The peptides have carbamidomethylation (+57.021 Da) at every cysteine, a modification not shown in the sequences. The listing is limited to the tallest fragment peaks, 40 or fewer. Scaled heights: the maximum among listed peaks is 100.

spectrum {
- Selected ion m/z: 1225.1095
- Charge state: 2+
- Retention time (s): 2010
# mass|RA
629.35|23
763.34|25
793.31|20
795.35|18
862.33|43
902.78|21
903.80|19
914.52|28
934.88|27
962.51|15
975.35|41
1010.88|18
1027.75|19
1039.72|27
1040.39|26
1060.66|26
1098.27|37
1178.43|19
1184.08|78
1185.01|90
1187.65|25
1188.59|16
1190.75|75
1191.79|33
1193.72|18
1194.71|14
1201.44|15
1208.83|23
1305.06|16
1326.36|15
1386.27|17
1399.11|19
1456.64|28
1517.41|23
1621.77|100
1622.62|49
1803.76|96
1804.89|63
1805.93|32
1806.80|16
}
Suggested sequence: VTEALLSNPGSYEIIVEDNNGSK
Certainty: 0.60
Peaks accounted for: {"y(15)": 1621.77, "y(15) isotope": 1622.62, "y(8)": 862.33, "y(9)": 975.35, "b(14)-H2O": 1456.64, "y(20) 2+": 1060.66, "y(7)": 763.34}

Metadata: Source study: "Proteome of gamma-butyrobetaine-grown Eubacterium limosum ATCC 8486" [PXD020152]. The biological source of the sample is Eubacterium limosum. Conditions of this sample: strain: ATCC 8486; genome: CP019962.1; material: cells; treatment: gamma-butyrobetaine as growth substrate; dose: 50 mM; medium: defined anaerobic low salt medium. Protease used: trypsin. Acquisition instrument: Orbitrap Fusion. Fragment m/z values are accurate only to about 0.5.